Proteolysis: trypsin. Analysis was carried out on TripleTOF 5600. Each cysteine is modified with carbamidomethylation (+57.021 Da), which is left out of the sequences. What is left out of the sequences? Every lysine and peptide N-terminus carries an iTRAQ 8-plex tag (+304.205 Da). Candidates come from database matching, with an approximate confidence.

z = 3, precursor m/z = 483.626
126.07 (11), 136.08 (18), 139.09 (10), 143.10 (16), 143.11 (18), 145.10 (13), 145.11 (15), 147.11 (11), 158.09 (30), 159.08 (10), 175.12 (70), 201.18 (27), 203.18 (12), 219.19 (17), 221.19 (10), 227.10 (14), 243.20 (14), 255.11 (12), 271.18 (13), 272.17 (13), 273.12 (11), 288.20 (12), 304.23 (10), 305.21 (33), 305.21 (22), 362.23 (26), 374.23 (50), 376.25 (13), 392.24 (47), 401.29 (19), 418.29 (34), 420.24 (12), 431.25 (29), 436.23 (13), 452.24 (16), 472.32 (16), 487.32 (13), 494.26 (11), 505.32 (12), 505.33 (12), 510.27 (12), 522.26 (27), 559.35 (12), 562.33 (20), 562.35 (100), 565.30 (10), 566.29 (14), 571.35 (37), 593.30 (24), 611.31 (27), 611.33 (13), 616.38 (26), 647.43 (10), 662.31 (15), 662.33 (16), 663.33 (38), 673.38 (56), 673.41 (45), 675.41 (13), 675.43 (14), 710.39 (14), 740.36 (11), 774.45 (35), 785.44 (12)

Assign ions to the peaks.
ion	m/z
y1	175.12
y2	288.20
y3	401.29
y4	472.32
y5	559.35
y6	616.38
y7	673.41
y8	774.45
b1	392.24
b2	505.33
b3	562.35
b4	675.43
y1-NH3	158.09
y2-NH3	271.18
b2-H2O	487.32
cleaved tag	305.21

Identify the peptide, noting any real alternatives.
SLGLTGGSAIIR
Confidence: 0.99

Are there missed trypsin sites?
No site was missed.